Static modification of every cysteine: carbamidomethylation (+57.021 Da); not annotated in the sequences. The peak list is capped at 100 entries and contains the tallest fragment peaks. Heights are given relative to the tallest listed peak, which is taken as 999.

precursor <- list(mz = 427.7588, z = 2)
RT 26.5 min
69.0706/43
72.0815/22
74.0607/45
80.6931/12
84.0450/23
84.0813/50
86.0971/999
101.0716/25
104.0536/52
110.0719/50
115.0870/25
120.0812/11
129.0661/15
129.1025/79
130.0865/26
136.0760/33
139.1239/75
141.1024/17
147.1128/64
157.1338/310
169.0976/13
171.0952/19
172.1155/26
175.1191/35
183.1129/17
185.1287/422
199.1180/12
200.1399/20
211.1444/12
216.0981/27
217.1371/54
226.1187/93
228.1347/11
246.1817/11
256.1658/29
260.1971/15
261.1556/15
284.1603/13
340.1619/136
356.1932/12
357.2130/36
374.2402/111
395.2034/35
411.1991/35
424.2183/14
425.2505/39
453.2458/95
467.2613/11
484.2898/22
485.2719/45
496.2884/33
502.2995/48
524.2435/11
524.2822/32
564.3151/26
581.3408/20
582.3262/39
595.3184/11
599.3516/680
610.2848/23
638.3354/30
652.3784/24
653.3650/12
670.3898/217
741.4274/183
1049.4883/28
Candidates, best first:
1) IAAPQNLK (confidence 99%)
Chemical formula: C38H67N11O11
Monoisotopic mass: 853.5022 Da
Intensity explained: 80%
Backbone bonds with an ion: 7 of 7
Protein match: DUF2846 domain-containing protein (FUT82_07675, A0A0B7GV89)
Location: 115-122
Observed mass: 853.503 Da
Peaks accounted for: imm(Q-NH3) = 84.0450; imm(K-NH3) = 84.0813; imm(L/I) = 86.0971; imm(Q) = 101.0716; y1-H2O = 129.1025; y1-NH3 = 130.0865; internal-AP-CO = 141.1024; y1 = 147.1128; a2 = 157.1338; internal-AP = 169.0976; b2 = 185.1287; internal-NL-CO = 200.1399; internal-PQ = 226.1187; internal-NL = 228.1347; b3 = 256.1658; y2 = 260.1971; internal-PQN = 340.1619; internal-QNL = 356.1932; y3-NH3 = 357.2130; y3 = 374.2402; internal-APQN = 411.1991; internal-PQNL = 453.2458; y4-H2O = 484.2898; y4-NH3 = 485.2719; y4 = 502.2995; y5-NH3 = 582.3262; b6 = 595.3184; y5 = 599.3516; y6-NH3 = 653.3650; y6 = 670.3898; y7 = 741.4274

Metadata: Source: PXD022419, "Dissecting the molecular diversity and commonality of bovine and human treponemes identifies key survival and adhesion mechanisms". Experimental condition: organism: Treponema phagedenis; material: cell pellet. The digest was prepared with trypsin. Spectra from Q Exactive.